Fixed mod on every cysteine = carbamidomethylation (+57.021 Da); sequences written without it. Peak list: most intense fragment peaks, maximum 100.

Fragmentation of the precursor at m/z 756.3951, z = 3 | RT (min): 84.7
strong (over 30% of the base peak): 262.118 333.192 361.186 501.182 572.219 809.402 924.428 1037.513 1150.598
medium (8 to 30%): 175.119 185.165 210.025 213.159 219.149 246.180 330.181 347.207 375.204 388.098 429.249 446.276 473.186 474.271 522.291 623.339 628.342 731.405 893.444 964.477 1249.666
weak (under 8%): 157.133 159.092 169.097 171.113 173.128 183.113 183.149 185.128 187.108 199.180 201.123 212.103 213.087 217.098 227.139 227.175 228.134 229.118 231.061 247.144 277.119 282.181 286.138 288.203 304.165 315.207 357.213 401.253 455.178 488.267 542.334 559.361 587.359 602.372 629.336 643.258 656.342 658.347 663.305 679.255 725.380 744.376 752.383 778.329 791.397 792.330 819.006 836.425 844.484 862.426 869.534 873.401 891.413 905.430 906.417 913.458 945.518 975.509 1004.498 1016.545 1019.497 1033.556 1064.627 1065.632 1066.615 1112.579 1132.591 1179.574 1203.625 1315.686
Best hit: GDVKGNGKGGFVLLDGETFEVK via the M+1 peak [80%]; or GDVKGN(+0.98)GKGGFVLLDGETFEVK [10%]
The extra dalton could be deamidation or an isotope peak.
Protein match: Methanethiol oxidase (SELENBP1, Q13228) | Location: 153-174
Annotation for the first candidate: 246.18: y2, 262.12: int(GGF), 286.14: int(LDG), 304.17: int(GFV), 357.21: y3-H2O, 361.19: int(GGFV), 522.29: y4, 623.34: y5, 752.38: y6, 791.40: y7-H2O, 809.40: y7, 906.42: y8-H2O, 924.43: y8, 1019.50: y9-H2O, 1037.51: y9, 1132.59: y10-H2O, 1150.60: y10, 1249.67: y11

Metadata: The origin of the sample is Homo sapiens. Conditions of this sample: material: lung tissue; clinical group: lung adenocarcinoma tumor; method: nanoLC-MS/MS, Q Exactive Plus, data-dependent, label-free. Method used for fragmentation: HCD.